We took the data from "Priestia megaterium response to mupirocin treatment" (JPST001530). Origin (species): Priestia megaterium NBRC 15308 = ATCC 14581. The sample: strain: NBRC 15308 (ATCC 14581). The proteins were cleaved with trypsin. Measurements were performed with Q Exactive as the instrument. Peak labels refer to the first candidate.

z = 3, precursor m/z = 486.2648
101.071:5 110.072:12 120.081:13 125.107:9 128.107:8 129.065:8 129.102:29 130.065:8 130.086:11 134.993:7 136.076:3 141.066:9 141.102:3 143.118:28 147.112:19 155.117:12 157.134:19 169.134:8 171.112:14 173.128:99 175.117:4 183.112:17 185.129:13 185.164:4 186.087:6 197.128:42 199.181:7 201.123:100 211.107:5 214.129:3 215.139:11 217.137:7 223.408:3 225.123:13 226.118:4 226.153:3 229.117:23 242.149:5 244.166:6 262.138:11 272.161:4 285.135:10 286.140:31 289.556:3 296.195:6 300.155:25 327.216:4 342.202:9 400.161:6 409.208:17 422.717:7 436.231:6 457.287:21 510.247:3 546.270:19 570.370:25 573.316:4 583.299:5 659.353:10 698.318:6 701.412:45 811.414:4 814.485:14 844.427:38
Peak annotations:
y1	147.11
y2	262.14
y3	409.21
y4	546.27
y5	659.35
y7	844.43
y7^2	422.72
b2	201.12
y1-H2O	129.10
y1-NH3	130.09
b2-H2O	183.11
b3-H2O	296.20
a2	173.13
int. IG-CO	143.12
int. LA-CO	157.13
int. IG	171.11
int. LA	185.13
int. GQ	186.09
int. DI	229.12
int. QL	242.15
int. SLA	272.16
int. HF	285.14
int. DIG	286.14
int. HFD	400.16
int. GQLH	436.23
imm Q	101.07
imm H	110.07
imm F	120.08
Leading candidate: LSLADIGQLHFDK, firm, 99%
Modified residues: none
Precursor error: +0.3 ppm
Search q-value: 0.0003
Taxon: Priestia megaterium
Precursor neutral mass: 1455.773 Da
Probable second peptide in the scan: ELGLDIIMIGRPK (3+), giving y2 244.17, b3 300.16, y4 457.29, y5 570.37, y6 701.41